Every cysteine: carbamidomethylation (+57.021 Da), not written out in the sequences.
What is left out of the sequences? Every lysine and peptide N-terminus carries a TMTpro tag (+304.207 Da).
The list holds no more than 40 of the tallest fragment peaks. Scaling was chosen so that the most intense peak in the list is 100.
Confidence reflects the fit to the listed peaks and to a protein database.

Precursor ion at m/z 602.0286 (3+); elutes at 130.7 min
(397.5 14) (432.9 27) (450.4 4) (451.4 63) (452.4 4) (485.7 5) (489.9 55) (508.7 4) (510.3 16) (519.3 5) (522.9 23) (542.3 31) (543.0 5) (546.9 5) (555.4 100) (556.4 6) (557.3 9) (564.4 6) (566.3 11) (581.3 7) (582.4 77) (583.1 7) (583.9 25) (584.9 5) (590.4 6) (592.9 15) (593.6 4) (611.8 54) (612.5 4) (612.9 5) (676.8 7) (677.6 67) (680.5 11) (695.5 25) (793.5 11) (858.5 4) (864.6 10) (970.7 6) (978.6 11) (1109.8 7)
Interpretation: YLVLANMLMK
Est. probability: 99%
Close rivals: none in contention
PTMs: only the fixed ones | Theoretical neutral mass: 1803.0648 Da | Precursor error: -0.4 ppm | Explained intensity: 71% | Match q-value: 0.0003 | Protein: COP9 signalosome complex subunit 2 (Cops2, P61202) | Location: 279-288 | Protein's organism: Mus musculus | Observed mass: 1803.064 Da
Peaks accounted for:
451.4  y1
582.4  y2
695.5  y3
581.3  b2
680.5  b3
793.5  b4
397.5  b4(2+)
864.6  b5
432.9  b5(2+)
978.6  b6
489.9  b6(2+)
1109.8  b7
555.4  b7(2+)
611.8  b8(2+)
677.6  b9(2+)
452.4  y1 13C

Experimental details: organism=Mus musculus. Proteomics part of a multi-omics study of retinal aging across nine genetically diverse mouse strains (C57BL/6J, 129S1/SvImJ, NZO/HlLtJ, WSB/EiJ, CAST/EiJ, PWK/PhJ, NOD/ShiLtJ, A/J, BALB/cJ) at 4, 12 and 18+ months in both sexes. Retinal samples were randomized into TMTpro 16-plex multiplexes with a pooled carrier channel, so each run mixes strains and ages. Conditions of this sample: material: retina; mixed conditions: nine mouse strains at 4, 12 and 18 months, both sexes, plus pooled carrier channel. The protease here was trypsin. Tandem mass spectra were obtained on Orbitrap Eclipse by means of CID fragmentation. The fragment scans are low resolution (about ±0.5 m/z).